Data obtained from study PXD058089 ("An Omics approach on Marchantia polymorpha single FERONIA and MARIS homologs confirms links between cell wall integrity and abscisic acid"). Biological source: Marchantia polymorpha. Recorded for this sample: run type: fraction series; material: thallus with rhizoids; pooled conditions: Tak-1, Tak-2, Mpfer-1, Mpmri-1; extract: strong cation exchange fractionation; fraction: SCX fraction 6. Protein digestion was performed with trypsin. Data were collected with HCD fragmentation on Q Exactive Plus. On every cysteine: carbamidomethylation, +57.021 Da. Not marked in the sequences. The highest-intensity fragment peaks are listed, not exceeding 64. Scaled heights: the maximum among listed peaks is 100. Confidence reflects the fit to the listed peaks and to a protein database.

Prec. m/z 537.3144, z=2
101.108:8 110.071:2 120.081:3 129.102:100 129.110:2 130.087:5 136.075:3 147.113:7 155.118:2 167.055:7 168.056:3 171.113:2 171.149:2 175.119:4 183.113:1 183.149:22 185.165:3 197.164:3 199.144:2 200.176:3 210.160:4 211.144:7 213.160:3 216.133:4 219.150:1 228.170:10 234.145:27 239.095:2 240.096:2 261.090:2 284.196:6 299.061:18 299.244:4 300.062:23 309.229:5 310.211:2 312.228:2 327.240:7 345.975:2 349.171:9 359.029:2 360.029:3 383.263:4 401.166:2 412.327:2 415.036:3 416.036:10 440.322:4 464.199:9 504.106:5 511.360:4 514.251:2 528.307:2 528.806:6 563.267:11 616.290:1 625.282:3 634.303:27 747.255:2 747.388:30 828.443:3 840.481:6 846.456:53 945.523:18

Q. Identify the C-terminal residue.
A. Lysine, K.

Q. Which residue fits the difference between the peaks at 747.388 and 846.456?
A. Observed difference: 99.068. Matching residue: valine (V). Residue mass: 99.068.

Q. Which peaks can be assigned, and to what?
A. 147.11 is y1 +K; 234.15 is y2 +S; 349.17 is y3 +D; 464.20 is y4 +D; 563.27 is y5 +V; 634.30 is y6 +A; 747.39 is y7 +I; 846.46 is y8 +V; 945.52 is y9 +V; 228.17 is b2 +KV; 327.24 is b3 +V; 440.32 is b4 +I; 511.36 is b5 +A; 840.48 is b8 +VDD; 129.10 is y1-18; 130.09 is y1-17; 216.13 is y2-18; 616.29 is y6-18; 828.44 is y8-18; 210.16 is b2-18; 211.14 is b2-17; 309.23 is b3-18; 310.21 is b3-17; 101.11 is a1; 200.18 is a2; 299.24 is a3; 412.33 is a4; 528.31 is precursor-18^2+; 171.11 is int AV; 171.15 is int VV-28; 185.17 is int VI-28; 199.14 is int VV; 213.16 is int VI; 284.20 is int VIA; 312.23 is int VVI; 383.26 is int VVIA; 401.17 is int AVDD

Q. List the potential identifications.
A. KVVIAVDDSK - 0.99

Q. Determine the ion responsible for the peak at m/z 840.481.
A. Assignment for m/z 840.481: b8, i.e. the first 8 residues (KVVIAVDD), charge 1+.

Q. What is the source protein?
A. UspA domain-containing protein (AXG93_702s1030, A0A176W8X8), residues 206 to 215; it is shared, with other genes numbering 1.

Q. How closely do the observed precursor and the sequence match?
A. By calculation the m/z is 537.3137, which means an error of +1.3 ppm.

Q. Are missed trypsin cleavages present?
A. Yes, 1: after K1.